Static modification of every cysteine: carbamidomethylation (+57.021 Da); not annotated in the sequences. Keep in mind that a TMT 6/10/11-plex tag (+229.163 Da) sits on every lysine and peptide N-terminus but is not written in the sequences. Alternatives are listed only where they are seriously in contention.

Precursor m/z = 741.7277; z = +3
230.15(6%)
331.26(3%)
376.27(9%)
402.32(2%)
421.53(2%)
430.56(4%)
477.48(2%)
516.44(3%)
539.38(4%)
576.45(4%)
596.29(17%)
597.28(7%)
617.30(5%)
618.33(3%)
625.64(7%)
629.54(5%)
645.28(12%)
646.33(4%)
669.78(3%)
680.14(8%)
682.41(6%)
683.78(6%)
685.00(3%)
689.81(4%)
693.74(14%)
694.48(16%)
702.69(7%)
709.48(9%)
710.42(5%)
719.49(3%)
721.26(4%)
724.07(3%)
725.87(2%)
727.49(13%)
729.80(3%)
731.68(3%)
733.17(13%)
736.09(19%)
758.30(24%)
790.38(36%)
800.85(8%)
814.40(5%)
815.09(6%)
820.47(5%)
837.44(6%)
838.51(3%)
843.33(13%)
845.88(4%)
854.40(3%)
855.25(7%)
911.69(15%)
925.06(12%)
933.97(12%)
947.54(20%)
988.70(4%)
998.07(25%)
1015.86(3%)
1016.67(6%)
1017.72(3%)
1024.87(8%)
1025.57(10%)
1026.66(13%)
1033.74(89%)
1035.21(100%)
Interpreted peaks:
331.26	b1
376.27	y1
402.32	b2
516.44	b3
539.38	y2
596.29	y3
597.28	y3 13C
645.28	b4
646.33	b4 13C
693.74	b11^2
709.48	y4
710.42	y4 13C
733.17	y10^2
736.09	prec-H2O^3
758.30	b12^2
790.38	y12^2
814.40	b13^2
820.47	y5-NH3
837.44	y5
838.51	y5 13C
843.33	b14^2
854.40	y13^2
911.69	y14^2
Match: TANEGGSLLYEQLGYK + a sodium ion in place of a proton (+21.982 Da) (site open) (confidence 0.90)
Protein: Sodium-coupled neutral amino acid symporter 2 (SLC38A2, Q96QD8) | Location: 125-140 | Taxon: Homo sapiens | Precursor neutral mass: 2222.161 Da

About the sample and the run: Organism: Homo sapiens. Conditions of this sample: material: cells (streptavidin-enriched proximity-labeled proteins); genotype: doxycycline-inducible AT1R-APEX overexpression; extract: biotin-streptavidin enrichment; method: TMT multiplexed labeling, Orbitrap. The proteins underwent trypsin digestion. The fragments were produced by CID. Fragment tolerance: 0.5 m/z.